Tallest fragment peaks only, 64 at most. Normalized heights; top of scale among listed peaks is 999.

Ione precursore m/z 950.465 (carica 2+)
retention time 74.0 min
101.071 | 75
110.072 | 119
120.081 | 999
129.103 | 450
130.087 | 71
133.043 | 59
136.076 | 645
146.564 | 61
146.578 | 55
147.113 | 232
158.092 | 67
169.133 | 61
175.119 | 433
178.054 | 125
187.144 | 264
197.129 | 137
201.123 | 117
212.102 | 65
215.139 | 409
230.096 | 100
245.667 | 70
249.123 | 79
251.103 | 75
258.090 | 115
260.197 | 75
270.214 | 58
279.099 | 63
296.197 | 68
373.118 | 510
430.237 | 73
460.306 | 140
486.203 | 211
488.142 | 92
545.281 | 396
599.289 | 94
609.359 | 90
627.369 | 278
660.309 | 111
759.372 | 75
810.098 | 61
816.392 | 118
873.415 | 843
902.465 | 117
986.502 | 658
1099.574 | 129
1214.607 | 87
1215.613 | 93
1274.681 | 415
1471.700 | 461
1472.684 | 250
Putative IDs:
1. LTVDPC(cam)DILGGVDNQQR | almost certain, 99%
PTMs: carbamidomethylation on C6
Molecular formula: C78H130N24O29S
Calculated mass: 1898.9156 Da
Species: Homo sapiens
Order not fixed by the main ion series: L1-T2, V3-D4, P5-C6, N14-Q16
What each peak is: Q immonium 101.071 | C(cam) immonium 133.043 | y1-NH3 158.092 | y1 175.119 | a2 187.144 | b2-H2O 197.129 | int TV 201.123 | b2 215.139 | int PC(cam)-CO 230.096 | int PC(cam) 258.090 | b3-H2O 296.197 | int DPC(cam) 373.118 | int PC(cam)DI 486.203 | int DPC(cam)D 488.142 | y4 545.281 | y11-NH3²⁺ 599.289 | y5 660.309 | y6 759.372 | y7 816.392 | y8 873.415 | y9 986.502 | y10 1099.574 | y11 1214.607 | y11+i 1215.613 | y13 1471.700

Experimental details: The sample is from Homo sapiens. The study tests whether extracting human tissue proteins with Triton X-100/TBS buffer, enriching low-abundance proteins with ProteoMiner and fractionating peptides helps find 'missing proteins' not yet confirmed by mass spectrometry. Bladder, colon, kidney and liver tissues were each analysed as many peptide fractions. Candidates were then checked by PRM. Tandem mass spectra were obtained by HCD.